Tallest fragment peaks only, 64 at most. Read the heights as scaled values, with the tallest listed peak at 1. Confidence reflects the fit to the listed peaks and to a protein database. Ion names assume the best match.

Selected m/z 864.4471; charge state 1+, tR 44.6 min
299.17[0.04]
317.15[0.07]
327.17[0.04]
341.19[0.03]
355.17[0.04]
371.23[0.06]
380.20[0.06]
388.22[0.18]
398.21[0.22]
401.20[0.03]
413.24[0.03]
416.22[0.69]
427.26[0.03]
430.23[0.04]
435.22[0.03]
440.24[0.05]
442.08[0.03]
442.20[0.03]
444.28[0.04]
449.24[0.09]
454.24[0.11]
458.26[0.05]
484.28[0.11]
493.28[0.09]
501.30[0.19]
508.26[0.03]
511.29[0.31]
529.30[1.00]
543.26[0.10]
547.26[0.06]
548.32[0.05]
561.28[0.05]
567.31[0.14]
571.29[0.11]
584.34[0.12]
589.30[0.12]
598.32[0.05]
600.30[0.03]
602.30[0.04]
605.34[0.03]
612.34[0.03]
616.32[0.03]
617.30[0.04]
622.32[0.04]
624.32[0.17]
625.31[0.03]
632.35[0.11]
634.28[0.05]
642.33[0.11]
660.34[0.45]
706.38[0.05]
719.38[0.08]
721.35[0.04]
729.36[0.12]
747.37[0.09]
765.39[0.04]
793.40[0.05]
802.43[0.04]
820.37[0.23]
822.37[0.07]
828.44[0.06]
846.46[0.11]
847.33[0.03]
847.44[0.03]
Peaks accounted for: b4 at 317.15 | int. TGVI at 371.23 | a5 at 388.22 | b5-18 at 398.21 | b5 at 416.22 | y4 at 449.24 | a6 at 501.30 | b6-18 at 511.29 | b6 at 529.30 | y5 at 548.32 | y6 at 605.34 | a7 at 632.35 | b7-18 at 642.33 | b7 at 660.34 | y7 at 706.38 | a8 at 719.38 | b8-18 at 729.36 | b8 at 747.37 | parent-18 at 846.46
Best hit: ASTGVIMSV (confidence 99%)
Modified residues: none
Formula: C36H65N9O13S
Matched intensity: 60%
Backbone bonds with an ion: 7 of 8
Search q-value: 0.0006
From protein: Short-chain specific acyl-CoA dehydrogenase, mitochondrial (ACADS, P16219)
Position in protein: 110-118
Measured neutral mass: 863.440 Da

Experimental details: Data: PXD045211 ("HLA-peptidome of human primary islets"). The biological material was derived from Homo sapiens. Experimental condition: material: pancreatic islets; clinical group: non-diabetic donor; treatment: none (untreated); extract: HLA class I-bound peptides (W6/32 immunoprecipitation). Proteolytic digestion was not part of the sample preparation. Acquisition was done on timsTOF SCP.